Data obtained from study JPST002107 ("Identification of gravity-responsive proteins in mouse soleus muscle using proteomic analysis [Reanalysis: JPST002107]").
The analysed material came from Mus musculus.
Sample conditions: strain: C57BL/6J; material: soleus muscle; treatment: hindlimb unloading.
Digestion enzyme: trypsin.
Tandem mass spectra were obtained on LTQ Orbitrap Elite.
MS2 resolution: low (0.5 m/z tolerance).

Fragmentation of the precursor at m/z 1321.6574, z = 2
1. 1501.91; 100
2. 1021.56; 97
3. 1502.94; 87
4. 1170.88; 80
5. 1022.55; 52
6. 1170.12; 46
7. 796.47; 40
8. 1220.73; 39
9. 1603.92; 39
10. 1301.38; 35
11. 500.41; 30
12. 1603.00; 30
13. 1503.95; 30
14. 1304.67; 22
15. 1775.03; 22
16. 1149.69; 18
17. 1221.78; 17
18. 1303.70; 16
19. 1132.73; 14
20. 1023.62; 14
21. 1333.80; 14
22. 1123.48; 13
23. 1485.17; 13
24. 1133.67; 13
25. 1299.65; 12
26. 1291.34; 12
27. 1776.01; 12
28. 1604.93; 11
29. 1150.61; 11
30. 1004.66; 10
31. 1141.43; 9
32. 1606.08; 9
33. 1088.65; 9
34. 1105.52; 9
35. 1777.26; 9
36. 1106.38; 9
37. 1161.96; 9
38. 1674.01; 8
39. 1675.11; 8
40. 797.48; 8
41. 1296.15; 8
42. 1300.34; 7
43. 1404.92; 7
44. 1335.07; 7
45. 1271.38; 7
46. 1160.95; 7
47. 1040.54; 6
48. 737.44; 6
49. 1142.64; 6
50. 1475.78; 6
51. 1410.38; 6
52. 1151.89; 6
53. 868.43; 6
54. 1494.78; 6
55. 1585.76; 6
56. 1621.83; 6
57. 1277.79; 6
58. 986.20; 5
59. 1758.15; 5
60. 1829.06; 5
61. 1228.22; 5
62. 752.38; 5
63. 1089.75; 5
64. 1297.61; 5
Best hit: TSDYGQSETATPALAQPQPAKPVER
How sure: high
Annotation: 500.41 y_4+, 796.47 y_7+, 797.48 y_7+ M+1, 868.43 b_8+, 1004.66 y_9-NH3+, 1021.56 y_9+, 1022.55 y_9+ M+1, 1040.54 b_10+, 1088.65 y_21++, 1123.48 b_11-H2O+, 1132.73 y_10-NH3+, 1133.67 y_10-NH3+ M+1, 1141.43 b_11+, 1149.69 y_10+, 1150.61 y_10+ M+1, 1170.12 y_22++ or b_23++, 1220.73 y_11+, 1221.78 y_11+ M+1, 1271.38 y_24++, 1333.80 y_12+, 1404.92 y_13+, 1475.78 b_15-H2O+, 1501.91 y_14+, 1502.94 y_14+ M+1, 1603.00 y_15+, 1621.83 b_16+, 1674.01 y_16+, 1675.11 y_16+ M+1, 1758.15 y_17-NH3+, 1775.03 y_17+, 1776.01 y_17+ M+1